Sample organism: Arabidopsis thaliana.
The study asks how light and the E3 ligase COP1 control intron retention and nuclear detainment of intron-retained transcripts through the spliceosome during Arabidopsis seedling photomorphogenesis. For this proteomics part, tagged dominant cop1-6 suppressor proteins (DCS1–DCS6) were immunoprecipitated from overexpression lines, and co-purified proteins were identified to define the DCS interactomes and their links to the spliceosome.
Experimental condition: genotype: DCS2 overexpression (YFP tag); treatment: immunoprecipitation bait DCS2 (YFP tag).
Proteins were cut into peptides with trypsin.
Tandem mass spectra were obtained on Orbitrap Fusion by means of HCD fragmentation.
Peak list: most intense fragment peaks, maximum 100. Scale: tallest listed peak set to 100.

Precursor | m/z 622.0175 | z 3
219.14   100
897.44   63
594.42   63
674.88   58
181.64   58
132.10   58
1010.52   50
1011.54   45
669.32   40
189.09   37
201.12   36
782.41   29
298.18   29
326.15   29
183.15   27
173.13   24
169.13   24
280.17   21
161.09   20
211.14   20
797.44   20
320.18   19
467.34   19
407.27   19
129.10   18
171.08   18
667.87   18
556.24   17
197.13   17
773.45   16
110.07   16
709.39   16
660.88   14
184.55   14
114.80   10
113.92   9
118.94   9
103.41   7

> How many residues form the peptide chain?
Length: 17 residues.

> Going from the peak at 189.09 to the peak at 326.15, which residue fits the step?
They sit 137.06 apart, and that matches histidine (H) (residue mass 137.06).

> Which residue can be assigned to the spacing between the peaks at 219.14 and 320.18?
With a residue mass of 101.05, threonine (T) matches the gap of 101.04.

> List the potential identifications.
TSHTELLDLKPLPVTSL
Estimated probability: 0.99

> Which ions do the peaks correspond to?
110.07 imm(H); 132.10 y1; 161.09 a2; 169.13 int PV-CO; 171.08 b2-H2O; 183.15 int PL-CO; 189.09 b2; 197.13 int PV; 201.12 y2-H2O; 211.14 int PL; 219.14 y2; 280.17 int PVT-H2O; 298.18 int PVT; 320.18 y3; 326.15 b3; 407.27 int PLPV; 556.24 b5; 669.32 b6; 674.88 b12^2; 782.41 b7; 897.44 b8; 1010.52 b9